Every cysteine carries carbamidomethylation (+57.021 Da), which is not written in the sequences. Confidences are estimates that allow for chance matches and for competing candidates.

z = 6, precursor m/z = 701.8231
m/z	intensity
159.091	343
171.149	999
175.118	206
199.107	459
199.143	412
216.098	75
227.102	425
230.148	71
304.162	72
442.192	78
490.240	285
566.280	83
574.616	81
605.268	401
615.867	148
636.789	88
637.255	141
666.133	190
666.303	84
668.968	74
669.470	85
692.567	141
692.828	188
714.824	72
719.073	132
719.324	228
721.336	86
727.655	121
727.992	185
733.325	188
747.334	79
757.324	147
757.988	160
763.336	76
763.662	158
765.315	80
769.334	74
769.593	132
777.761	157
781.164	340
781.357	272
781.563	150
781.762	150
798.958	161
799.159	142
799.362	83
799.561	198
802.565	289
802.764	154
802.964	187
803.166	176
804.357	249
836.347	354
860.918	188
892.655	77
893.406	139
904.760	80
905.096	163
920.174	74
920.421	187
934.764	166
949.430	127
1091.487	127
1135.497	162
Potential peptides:
  VVPESQCQM[Oxidation]ETKPLAIHPCGDKN[Deamidated]CPAHWLAQDWER via the M+1 peak, 40%
  VVPESQ[Deamidated]CQM[Oxidation]ETKPLAIHPCGDKNCPAHWLAQDWER via the M+1 peak, 5%
  VVPESQCQ[Deamidated]M[Oxidation]ETKPLAIHPCGDKNCPAHWLAQDWER via the M+1 peak, 5%
  VVPESQCQM[Oxidation]ETKPLAIHPCGDKNCPAHWLAQDWER via the M+2 peak, 5%
Peak assignments (best match): [(175.118, "y(1)"), (304.162, "y(2)"), (490.240, "y(3)"), (605.268, "y(4)"), (733.325, "y(5)"), (804.357, "y(6)"), (199.143, "b(2)"), (757.324, "b(13)-NH3++"), (171.149, "a(2)"), (442.192, "internal PESQ"), (159.091, "W immonium")]

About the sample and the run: The peptides result from digestion with trypsin. Mass spectrometer: Q Exactive. Fragmentation method: HCD.